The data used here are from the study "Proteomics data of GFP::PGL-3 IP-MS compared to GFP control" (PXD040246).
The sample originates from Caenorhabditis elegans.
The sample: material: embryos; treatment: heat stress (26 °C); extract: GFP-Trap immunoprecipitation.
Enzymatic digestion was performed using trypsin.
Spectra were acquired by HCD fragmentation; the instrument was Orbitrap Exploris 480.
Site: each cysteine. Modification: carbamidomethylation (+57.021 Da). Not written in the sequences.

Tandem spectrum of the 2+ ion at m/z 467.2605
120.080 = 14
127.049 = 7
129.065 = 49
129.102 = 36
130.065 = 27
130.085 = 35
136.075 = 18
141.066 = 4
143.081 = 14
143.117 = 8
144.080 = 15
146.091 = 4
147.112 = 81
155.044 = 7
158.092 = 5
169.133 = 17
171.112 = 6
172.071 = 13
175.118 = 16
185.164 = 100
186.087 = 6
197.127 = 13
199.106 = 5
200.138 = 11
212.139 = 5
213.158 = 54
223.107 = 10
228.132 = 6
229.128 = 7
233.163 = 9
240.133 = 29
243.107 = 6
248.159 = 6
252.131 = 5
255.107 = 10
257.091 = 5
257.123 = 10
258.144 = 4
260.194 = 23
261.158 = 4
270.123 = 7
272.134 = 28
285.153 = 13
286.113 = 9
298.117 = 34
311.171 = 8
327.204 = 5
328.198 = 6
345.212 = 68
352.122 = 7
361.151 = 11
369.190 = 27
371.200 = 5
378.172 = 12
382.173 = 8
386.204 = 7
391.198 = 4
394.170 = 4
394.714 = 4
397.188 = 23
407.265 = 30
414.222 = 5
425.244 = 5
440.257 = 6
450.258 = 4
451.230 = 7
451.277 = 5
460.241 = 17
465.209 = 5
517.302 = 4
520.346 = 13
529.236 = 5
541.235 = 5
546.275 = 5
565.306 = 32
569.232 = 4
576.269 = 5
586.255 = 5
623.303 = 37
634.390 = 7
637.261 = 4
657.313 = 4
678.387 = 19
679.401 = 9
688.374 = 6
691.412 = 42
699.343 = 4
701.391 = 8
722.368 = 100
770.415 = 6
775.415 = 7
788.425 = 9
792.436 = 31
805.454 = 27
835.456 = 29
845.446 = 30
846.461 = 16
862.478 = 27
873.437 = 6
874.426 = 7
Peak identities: F immonium at 120.08, b2 at 129.07, y1-H2O at 129.10, y1-NH3 at 130.09, y1 at 147.11, b3 at 243.11, y2 at 260.19, int. GNI at 285.15, int. NGN at 286.11, y7-NH3++ at 394.71, y3 at 407.27, y4 at 520.35, y5 at 634.39, y6 at 691.41, y7-NH3 at 788.43, y7 at 805.45, y8-NH3 at 845.45, y8 at 862.48
Proposed sequence: AGNGNIFIK, near certain, 99%
Modifications: none | Chemical formula: C42H68N12O12 | Protein: Polyadenylate-binding protein (pab-2, Q19579) | Residues: 142-150 | Species: Caenorhabditis elegans | Order taken from the database: none